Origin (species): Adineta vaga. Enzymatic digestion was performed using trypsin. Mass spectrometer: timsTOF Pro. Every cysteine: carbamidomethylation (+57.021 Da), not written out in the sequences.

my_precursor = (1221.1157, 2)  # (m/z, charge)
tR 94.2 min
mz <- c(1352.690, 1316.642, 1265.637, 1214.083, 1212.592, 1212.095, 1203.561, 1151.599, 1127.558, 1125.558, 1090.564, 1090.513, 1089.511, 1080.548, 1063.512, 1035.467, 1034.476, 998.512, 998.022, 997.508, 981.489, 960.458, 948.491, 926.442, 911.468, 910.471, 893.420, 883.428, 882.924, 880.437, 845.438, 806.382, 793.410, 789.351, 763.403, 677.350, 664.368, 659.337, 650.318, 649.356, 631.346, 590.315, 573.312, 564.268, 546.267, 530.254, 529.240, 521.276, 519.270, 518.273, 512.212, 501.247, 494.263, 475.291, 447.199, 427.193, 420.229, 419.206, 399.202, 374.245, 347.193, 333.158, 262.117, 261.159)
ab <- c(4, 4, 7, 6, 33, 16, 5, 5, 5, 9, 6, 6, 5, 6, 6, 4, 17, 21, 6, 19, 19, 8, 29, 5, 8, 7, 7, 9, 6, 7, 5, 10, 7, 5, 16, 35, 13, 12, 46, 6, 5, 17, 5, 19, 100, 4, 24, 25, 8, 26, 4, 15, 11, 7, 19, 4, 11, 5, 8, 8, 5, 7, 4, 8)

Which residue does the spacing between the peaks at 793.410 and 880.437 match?
The spacing of 87.027 matches serine (S), whose residue mass is 87.032.

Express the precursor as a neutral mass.
The neutral mass is 2440.217 Da, from (m/z − 1.00728) × 2.

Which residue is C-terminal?
Lysine, K.

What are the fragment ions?
261.159: internal LF
262.117: b(2)
333.158: b(3)
347.193: y(3)
419.206: a(4)
447.199: b(4)
494.263: y(4)
518.273: a(5)
529.240: b(5)-NH3
546.267: b(5)
590.315: y(5)-NH3
631.346: internal PYSGLI
664.368: y(6)
789.351: b(7)-NH3
793.410: y(7)
806.382: b(7)
880.437: y(8)
893.420: b(8)
948.491: y(18)++
981.489: y(9)
998.022: y(19)++
1063.512: b(10)
1080.548: y(10)
1090.564: y(21)++
1151.599: y(11)
1212.592: prec-NH3++
1265.637: y(12)

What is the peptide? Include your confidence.
FNANVPYSGLINAVTSEGLFAEK (0.99)

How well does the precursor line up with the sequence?
Using the theoretical m/z of 1221.1210, one obtains an error of -4.3 ppm.

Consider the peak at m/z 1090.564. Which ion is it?
At m/z 1090.564 the ion is y(21)++, which denotes the last 21 residues (ANVPYSGLINAVTSEGLFAEK), charge 2+.

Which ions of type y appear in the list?
y3, y4, y6, y7, y8, y9, y10, y11, y12, y18, y19 and y21.